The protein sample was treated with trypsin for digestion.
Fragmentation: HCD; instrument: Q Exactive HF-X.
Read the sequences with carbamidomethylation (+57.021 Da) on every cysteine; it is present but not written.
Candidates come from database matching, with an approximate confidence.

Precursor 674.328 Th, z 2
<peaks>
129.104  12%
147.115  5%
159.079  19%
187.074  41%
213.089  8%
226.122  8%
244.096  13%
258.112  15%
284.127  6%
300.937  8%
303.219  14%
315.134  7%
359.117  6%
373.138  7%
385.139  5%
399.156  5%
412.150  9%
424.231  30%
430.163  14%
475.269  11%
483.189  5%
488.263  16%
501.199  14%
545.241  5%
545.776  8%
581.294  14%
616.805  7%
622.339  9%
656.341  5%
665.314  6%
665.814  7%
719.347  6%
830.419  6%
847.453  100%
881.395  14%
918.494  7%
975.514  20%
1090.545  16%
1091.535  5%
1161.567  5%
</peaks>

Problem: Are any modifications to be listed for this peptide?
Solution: Negative.

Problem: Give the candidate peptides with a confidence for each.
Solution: DAADGAPQFGDRK (confidence 0.99)

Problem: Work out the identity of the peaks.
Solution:
| m/z | ion |
|---|---|
| 147.115 | y1 |
| 303.219 | y2 |
| 475.269 | y4 |
| 622.339 | y5 |
| 847.453 | y7 |
| 424.231 | y7²⁺ |
| 918.494 | y8 |
| 975.514 | y9 |
| 488.263 | y9²⁺ |
| 1090.545 | y10 |
| 545.776 | y10²⁺ |
| 581.294 | y11²⁺ |
| 187.074 | b2 |
| 258.112 | b3 |
| 373.138 | b4 |
| 430.163 | b5 |
| 501.199 | b6 |
| 129.104 | y1-H2O |
| 830.419 | y7-NH3 |
| 412.150 | b5-H2O |
| 483.189 | b6-H2O |
| 159.079 | a2 |
| 665.814 | p-NH3²⁺ |
| 226.122 | int PQ |
| 244.096 | int ADG |
| 315.134 | int AADG |
| 545.241 | int PQFGD |

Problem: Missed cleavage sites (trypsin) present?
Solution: The peptide has 1, after R12.

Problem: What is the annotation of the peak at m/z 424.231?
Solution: Assignment for m/z 424.231: y7²⁺, i.e. the last 7 residues (PQFGDRK), charge 2+.